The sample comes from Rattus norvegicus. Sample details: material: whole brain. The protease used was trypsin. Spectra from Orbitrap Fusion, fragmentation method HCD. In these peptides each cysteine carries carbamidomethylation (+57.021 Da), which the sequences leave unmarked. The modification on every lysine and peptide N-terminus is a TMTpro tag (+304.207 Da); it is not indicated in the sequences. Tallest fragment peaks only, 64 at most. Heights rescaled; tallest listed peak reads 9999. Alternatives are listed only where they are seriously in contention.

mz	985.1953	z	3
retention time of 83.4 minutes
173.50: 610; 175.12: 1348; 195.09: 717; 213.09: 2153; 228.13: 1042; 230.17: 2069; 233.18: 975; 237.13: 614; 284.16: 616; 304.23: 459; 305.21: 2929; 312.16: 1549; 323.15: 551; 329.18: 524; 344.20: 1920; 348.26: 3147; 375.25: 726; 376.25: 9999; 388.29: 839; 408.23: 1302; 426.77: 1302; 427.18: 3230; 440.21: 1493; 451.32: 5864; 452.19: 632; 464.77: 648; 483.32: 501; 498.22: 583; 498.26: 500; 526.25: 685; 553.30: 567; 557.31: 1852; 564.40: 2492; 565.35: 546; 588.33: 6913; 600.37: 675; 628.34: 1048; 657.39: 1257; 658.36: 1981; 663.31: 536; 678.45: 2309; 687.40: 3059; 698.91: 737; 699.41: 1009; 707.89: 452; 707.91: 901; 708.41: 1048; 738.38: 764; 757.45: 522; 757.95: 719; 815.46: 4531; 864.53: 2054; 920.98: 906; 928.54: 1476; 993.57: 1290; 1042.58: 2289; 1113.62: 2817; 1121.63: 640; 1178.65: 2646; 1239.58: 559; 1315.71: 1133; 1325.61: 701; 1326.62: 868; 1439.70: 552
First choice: APDVQLNAPDVDVHGQEWNLK
Assignment confidence: 99%
Runners-up: n/a
Error: +1.7 ppm
Order not fixed by the main ion series: P2-D3, P9-D12
Fragment annotation: 451.32 is y1; 564.40 is y2; 678.45 is y3; 864.53 is y4; 993.57 is y5; 1121.63 is y6; 1178.65 is y7; 1315.71 is y8; 658.36 is y8²⁺; 707.89 is y9²⁺; 920.98 is y13²⁺; 376.25 is b1; 588.33 is b3; 687.40 is b4; 815.46 is b5; 928.54 is b6; 1042.58 is b7; 1113.62 is b8; 348.26 is a1; 195.09 is internal-HG; 213.09 is internal-PD; 228.13 is internal-VQ; 237.13 is internal-VH; 312.16 is internal-PDV; 323.15 is internal-HGQ; 427.18 is internal-PDVD; 440.21 is internal-PDVQ; 452.19 is internal-HGQE; 526.25 is internal-PDVDV; 553.30 is internal-PDVQL; 663.31 is internal-PDVDVH; 305.21 is tag ion